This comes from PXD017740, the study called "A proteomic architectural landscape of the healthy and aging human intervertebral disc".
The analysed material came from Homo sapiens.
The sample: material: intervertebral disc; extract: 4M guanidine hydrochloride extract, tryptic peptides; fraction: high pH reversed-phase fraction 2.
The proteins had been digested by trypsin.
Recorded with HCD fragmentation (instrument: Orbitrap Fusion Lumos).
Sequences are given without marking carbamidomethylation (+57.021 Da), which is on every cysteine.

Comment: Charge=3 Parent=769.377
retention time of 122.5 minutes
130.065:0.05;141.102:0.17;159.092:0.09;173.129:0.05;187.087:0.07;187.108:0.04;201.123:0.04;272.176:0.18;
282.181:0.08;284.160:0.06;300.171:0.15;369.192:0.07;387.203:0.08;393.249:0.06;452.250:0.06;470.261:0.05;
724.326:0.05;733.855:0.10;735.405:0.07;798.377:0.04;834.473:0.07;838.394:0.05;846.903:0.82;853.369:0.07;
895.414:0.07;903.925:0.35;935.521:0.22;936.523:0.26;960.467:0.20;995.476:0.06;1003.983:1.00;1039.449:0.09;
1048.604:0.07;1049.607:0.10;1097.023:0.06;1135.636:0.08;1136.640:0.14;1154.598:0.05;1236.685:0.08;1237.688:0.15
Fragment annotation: y12 2+ at 733.855; y13 2+ +E at 798.377; y14 2+ +P at 846.903; y15 2+ +N at 903.925; y16 2+ +L at 960.467; y17 2+ +S at 1003.983; y18 2+ +W at 1097.023; b2 +LW at 300.171; b3 +S at 387.203; y14-NH3 2+ at 838.394; y15-NH3 2+ at 895.414; y17-NH3 2+ at 995.476; b3-H2O at 369.192; a2 at 272.176; internal SL-CO at 173.129; internal SL at 201.123; immonium W at 159.092
Sequence: LWSLNPETGLWEEESGFRR
Posterior probability: 0.90
Close rivals: none
PTMs: none; Calculated monoisotopic mass: 2305.1127 Da; Explained intensity: 62%; Bonds covered: 7 of 18; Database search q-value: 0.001; Protein: Cartilage intermediate layer protein 2 (CILP2, Q8IUL8); Protein's organism: Homo sapiens; Neutral mass: 2305.109 Da; Stretches of unproven order: T8-R19
Probable co-eluting peptide: VSITSITVENVFVK (2+), giving b2 at 187.108; y3 at 393.249; y6 at 735.405; y7 at 834.473; y8 at 935.521; y9 at 1048.604; y10 at 1135.636; y11 at 1236.685